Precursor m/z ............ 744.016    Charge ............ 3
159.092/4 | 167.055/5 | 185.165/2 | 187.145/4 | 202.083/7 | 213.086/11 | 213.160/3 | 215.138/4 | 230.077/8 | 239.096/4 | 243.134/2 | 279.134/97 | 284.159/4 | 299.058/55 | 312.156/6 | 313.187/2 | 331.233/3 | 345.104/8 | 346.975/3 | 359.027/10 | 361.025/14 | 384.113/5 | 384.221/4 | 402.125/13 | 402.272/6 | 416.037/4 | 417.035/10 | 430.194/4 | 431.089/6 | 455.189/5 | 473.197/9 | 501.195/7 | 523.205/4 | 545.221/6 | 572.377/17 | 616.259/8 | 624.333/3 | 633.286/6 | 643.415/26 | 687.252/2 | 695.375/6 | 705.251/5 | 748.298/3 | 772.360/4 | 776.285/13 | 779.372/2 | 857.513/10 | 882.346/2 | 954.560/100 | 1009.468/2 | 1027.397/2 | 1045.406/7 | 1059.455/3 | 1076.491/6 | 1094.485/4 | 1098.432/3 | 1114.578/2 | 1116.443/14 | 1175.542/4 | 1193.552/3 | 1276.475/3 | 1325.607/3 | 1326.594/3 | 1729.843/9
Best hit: D(+57.02)GDGVADKDDAC(+57.02)PDVAGLAALK - speculative / (+57.02)-DGDGVADKDDAC(+57.02)PDVAGLAALK - speculative
Positional isomers that this scan does not fully resolve.
Peak annotations, taking the likeliest candidate: 202.083 [a2+], 213.086 [int. PD], 230.077 [b2+], 312.156 [int. PDV], 313.187 [int. AGLA], 331.233 [y3+], 345.104 [b3+], 384.113 [b4-H2O+], 402.125 [b4+], 402.272 [y4+], 430.194 [int. ADKD], 473.197 [a5+], 501.195 [b5+], 523.205 [b10++], 572.377 [y6+], 643.415 [y7+], 687.252 [b7+], 857.513 [y9+], 954.560 [y10+], 1027.397 [b10-H2O+], 1045.406 [b10+], 1098.432 [b11-H2O+], 1116.443 [b11+], 1276.475 [b12+], 1729.843 [y17+]

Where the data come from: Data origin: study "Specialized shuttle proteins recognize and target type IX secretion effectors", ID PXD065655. The sample comes from Flavobacterium johnsoniae. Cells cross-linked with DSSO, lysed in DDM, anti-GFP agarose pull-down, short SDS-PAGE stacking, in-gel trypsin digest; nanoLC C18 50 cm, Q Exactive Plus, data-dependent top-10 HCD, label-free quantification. Conditions of this sample: strain: CJ1827 (streptomycin-resistant derivative of ATCC 17061); material: cell lysate; medium: Casitone Yeast Extract (CYE); extract: anti-GFP co-immunoprecipitation after DSSO cross-linking. The protease used was trypsin. The instrument used was Q Exactive Plus. Peaks come from MaxQuant's processed lists, in which most multiply charged fragments are given as 1+.